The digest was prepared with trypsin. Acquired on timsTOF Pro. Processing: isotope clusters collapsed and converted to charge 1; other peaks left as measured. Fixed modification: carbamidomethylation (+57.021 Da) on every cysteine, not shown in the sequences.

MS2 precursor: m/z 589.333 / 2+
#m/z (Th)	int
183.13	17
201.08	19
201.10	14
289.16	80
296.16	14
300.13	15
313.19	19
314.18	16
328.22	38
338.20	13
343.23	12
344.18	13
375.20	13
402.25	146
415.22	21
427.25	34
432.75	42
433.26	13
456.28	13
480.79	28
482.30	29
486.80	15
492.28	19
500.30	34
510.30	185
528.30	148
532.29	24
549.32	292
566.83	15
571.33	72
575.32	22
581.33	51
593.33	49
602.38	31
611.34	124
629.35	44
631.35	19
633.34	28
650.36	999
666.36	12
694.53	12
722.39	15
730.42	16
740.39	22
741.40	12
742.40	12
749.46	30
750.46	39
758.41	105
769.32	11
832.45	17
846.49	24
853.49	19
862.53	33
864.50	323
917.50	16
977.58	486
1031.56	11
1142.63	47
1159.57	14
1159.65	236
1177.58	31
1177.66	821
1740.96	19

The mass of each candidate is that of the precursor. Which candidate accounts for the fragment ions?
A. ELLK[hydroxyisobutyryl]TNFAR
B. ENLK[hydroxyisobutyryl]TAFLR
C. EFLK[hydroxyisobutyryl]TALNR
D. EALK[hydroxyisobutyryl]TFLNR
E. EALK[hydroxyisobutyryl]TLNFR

EALK[hydroxyisobutyryl]TFLNR (D).

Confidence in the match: 0.90
Interpreted peaks: {"201.08": "b2", "289.16": "y2", "296.16": "b3-H2O", "314.18": "b3", "328.22": "internal LK[hydroxyisobutyryl]", "375.20": "internal FLN", "402.25": "y3", "432.75": "y6++", "480.79": "y7-NH3++", "510.30": "b4-H2O", "528.30": "b4", "532.29": "y4-NH3", "549.32": "y4", "611.34": "b5-H2O", "629.35": "b5", "633.34": "y5-NH3", "650.36": "y5", "758.41": "b6-H2O", "846.49": "y6-H2O", "864.50": "y6", "977.58": "y7", "1177.66": "parent"}